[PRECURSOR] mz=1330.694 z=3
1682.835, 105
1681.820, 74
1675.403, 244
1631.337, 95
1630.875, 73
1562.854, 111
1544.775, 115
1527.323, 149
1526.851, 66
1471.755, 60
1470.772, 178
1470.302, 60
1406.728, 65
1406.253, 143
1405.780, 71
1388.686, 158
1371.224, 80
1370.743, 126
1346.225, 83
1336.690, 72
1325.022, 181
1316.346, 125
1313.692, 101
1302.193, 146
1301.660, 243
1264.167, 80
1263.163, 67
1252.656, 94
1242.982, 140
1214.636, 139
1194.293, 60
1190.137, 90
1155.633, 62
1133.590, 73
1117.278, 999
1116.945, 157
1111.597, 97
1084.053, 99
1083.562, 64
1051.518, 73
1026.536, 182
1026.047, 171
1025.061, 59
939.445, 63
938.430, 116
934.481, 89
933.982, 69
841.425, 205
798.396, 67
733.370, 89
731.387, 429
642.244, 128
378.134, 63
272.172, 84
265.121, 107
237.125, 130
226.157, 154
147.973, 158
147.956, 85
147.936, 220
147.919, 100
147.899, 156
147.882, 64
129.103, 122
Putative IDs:
1. TYFDDPKAIEALTFLVDLAGKHGVSPSGTIDWATTPR, strong, 90%
Formula: C182H277N45O56
Monoisotopic mass: 3989.0211 Da
Cleavages seen: 15 of 36
From protein: ABC transporter, periplasmic substrate-binding protein (DVU_3162, Q725I7)
Protein positions: 228-264
Taxon: Nitratidesulfovibrio vulgaris
Measured neutral mass: 3989.060 Da
Peaks accounted for: 272.17 y2 +PR, 731.39 y6, 1301.66 y12, 1388.69 y13 +S, 1544.78 y15 +GV, 1681.82 y16 +H, 841.43 y16²⁺, 933.98 y18²⁺ +GK, 1026.05 y20²⁺ +LA, 1083.56 y21²⁺ +D, 1263.16 y24²⁺ +FLV, 1313.69 y25²⁺ +T, 265.12 b2 +TY, 642.24 b5 +FDD, 938.43 b8 +PKA, 1051.52 b9 +I, 733.37 b13²⁺, 798.40 b14-NH3²⁺, 1214.64 b22-H2O²⁺, 1336.69 b25-NH3²⁺, 237.13 a2, 1325.02 parent-NH3³⁺, 378.13 internal FDD, 934.48 y18²⁺ iso1, 1682.84 y16 iso1

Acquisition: The study's record names Nitratidesulfovibrio vulgaris str. Hildenborough and Methanococcus maripaludis S2. Experimental condition: material: whole cells; medium: CCMA medium, anaerobic, 37 °C; time: stationary phase. Proteins were proteolysed with trypsin. Data were collected with HCD fragmentation on Orbitrap Exploris 480.